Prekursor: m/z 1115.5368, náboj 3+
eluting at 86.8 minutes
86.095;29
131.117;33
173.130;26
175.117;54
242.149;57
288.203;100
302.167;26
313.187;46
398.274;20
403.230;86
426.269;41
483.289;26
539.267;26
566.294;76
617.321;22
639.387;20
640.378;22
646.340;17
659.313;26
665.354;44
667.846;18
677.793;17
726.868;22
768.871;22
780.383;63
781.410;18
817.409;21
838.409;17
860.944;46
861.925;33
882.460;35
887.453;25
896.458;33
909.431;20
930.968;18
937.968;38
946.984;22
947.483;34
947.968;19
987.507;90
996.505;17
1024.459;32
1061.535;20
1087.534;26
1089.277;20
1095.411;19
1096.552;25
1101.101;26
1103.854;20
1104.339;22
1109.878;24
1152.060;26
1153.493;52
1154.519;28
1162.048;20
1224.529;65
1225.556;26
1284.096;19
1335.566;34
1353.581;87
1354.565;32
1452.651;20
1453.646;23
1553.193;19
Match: IQALGGVPHASMATLSDAATVEAEDEDVYDIR (almost certain, 99%)
Calculated monoisotopic mass: 3343.5878 Da; Mass error: +0.2 ppm; Share of listed intensity explained: 68%; Cleavages seen: 21 of 31; Protein match: DNA polymerase III subunit beta (dps, I3R581); Species: Haloferax mediterranei
Identified fragments: 86.10: immonium L/I, 175.12: y1+, 242.15: b2+, 288.20: y2+, 313.19: b3+, 398.27: a4+, 403.23: y3+, 426.27: b4+, 483.29: b5+, 566.29: y4+, 617.32: b13++, 639.39: b7+, 665.35: y5+, 667.85: b14++, 780.38: y6+, 860.94: b18++, 887.45: b19-H2O++, 896.46: b19++, 909.43: y7+, 937.97: b20-H2O++, 946.98: b20++, 947.48: b20++ 13C, 987.51: b21-H2O++, 996.51: b21++, 1024.46: y8+, 1087.53: b23-H2O++, 1096.55: b23++, 1109.88: prec-NH3+++, 1152.06: b24-H2O++, 1153.49: y9+, 1224.53: y10+, 1335.57: y11-H2O+, 1353.58: y11+, 1452.65: y12+, 1453.65: y12+ 13C

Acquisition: The sample was obtained from Haloferax mediterranei ATCC 33500. Conditions of this sample: strain: R-4 (ATCC 33500); material: membrane fraction (detergent micelles); genotype: wild type; treatment: anaerobic with 50 mM nitrate (denitrifying); time: 6 days anaerobic incubation; medium: 20% salt water with 0.5% yeast extract; extract: Triton X-100 solubilised membrane proteins; method: reversed-phase peptide LC, positive ESI QTOF, Auto MS/MS. Protein digestion was performed with trypsin. Method used for fragmentation: CID.